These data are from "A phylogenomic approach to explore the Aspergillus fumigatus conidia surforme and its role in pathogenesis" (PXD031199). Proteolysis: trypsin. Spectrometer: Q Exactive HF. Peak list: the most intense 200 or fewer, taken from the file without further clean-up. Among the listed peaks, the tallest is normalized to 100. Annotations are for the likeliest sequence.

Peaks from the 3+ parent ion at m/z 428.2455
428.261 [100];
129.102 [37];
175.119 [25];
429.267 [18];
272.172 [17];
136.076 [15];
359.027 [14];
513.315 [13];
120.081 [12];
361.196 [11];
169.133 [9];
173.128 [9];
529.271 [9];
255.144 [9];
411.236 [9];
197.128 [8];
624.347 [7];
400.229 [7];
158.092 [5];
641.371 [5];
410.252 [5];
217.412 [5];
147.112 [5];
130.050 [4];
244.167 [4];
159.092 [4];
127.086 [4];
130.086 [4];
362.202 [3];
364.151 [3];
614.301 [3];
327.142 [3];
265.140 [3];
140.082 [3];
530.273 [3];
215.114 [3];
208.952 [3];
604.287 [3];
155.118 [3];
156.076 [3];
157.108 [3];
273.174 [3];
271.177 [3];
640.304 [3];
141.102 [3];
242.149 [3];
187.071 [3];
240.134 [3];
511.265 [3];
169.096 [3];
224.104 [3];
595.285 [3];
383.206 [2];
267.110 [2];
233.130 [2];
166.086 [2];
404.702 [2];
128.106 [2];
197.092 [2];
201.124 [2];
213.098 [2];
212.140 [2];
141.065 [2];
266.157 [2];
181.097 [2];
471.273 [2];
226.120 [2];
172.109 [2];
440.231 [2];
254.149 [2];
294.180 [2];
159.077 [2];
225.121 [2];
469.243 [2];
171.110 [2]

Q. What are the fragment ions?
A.
175.119,y1
272.172,y2
400.229,y3
513.315,y4
641.371,y5
130.050,b1
529.271,b4
265.140,b4 2+
157.108,y1-H2O
158.092,y1-NH3
255.144,y2-NH3
383.206,y3-NH3
240.134,b2-H2O
511.265,b4-H2O
624.347,b5-H2O
273.174,y2 13C
530.273,b4 13C

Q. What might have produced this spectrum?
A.
- [Acetyl]-SKRDIQLQPR: secure, 98%

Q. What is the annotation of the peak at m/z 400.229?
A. The m/z 400.229 peak is y3, meaning the last 3 residues (QPR), charge 1+.

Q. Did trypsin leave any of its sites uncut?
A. 2, C-terminal to K2 and R3.

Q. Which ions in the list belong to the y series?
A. y1, y2, y3, y4 and y5.